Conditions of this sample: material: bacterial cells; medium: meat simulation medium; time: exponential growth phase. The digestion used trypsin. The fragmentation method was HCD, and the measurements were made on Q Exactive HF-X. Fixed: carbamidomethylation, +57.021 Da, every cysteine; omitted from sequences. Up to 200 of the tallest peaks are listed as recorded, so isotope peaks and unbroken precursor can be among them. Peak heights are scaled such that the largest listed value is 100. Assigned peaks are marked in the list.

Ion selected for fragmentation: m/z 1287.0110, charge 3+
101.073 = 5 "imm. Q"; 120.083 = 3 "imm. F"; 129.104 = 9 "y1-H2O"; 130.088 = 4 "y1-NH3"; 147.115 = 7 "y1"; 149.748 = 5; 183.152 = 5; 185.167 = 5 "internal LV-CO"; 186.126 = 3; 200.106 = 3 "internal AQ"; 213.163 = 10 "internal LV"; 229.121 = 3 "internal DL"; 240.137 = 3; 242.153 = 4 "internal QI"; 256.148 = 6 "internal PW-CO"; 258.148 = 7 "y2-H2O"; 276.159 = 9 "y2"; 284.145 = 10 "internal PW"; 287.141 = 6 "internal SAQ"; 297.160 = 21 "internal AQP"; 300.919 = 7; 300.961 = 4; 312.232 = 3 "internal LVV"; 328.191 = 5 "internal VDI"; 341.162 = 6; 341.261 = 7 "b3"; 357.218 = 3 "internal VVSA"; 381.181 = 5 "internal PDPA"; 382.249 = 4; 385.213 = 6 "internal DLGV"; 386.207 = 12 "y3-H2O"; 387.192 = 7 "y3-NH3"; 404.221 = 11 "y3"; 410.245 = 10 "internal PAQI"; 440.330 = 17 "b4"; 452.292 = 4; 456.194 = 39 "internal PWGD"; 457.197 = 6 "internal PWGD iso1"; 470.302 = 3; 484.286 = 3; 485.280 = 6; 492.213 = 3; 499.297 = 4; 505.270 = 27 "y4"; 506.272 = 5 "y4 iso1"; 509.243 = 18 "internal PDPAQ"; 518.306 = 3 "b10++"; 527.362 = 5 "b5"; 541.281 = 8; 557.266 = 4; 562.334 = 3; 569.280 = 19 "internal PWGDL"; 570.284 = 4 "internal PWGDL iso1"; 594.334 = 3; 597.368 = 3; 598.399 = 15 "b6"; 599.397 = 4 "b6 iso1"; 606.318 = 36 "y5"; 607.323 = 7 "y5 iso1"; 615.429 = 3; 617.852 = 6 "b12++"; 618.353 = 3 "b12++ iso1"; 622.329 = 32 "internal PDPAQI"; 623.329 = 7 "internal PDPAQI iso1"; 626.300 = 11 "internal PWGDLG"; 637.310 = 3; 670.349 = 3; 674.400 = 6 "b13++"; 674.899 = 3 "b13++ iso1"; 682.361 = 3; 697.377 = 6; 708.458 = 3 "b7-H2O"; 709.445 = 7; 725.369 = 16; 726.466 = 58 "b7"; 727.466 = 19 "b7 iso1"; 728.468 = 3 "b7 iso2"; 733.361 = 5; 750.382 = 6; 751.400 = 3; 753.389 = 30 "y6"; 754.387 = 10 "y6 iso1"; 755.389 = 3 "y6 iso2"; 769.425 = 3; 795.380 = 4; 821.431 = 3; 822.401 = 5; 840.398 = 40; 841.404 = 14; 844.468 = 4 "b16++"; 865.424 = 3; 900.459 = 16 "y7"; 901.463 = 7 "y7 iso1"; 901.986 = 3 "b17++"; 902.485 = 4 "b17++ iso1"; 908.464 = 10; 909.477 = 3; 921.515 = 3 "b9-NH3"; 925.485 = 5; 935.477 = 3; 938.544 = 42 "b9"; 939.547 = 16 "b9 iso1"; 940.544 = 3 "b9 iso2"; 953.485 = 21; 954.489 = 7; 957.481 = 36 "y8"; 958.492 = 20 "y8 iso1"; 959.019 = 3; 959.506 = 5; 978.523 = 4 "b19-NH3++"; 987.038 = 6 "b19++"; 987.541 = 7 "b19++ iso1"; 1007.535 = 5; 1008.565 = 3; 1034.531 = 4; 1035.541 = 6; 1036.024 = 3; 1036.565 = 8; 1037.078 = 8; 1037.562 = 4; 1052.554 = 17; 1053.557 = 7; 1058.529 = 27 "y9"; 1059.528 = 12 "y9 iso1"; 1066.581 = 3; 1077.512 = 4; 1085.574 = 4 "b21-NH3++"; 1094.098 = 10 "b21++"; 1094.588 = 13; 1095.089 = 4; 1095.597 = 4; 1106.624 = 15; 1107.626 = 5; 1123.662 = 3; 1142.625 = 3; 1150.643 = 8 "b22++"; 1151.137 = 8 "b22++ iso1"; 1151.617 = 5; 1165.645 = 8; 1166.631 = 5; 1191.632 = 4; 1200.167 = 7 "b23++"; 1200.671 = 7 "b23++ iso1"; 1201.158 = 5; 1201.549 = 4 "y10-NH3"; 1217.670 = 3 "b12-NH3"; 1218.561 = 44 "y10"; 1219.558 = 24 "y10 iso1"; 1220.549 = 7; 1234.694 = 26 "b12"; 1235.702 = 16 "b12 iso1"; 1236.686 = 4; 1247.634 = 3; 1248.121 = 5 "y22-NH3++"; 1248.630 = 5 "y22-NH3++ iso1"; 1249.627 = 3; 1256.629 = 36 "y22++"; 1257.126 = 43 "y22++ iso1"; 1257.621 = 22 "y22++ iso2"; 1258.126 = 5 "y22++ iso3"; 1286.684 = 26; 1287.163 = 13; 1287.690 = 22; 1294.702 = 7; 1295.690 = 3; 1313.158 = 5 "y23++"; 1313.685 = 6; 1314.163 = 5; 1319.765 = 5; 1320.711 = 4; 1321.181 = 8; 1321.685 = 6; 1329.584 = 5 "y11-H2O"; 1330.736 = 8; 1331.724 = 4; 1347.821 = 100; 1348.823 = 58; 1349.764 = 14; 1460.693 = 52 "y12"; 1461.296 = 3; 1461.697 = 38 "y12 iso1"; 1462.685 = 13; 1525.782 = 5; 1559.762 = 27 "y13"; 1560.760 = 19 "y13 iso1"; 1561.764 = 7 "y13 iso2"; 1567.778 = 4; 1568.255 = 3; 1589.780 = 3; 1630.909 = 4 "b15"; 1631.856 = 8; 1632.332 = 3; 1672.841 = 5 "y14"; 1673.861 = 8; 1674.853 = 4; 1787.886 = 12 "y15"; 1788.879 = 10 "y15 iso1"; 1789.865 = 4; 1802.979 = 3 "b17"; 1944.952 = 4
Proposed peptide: KLVVSAQPDPAQIPWGDLGVDIVLECTGFFTTQEK (0.99)
Molecular formula: C175H272N42O54S; Calculated monoisotopic mass: 3857.9550 Da; Matched intensity: 62%; Cleavages seen: 27 of 34; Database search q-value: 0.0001; Neutral mass: 3858.011 Da; Order not fixed by the main ion series: K1-V3, P8-D9, A11-Q12, P14-W15, L18-G19, L24-E25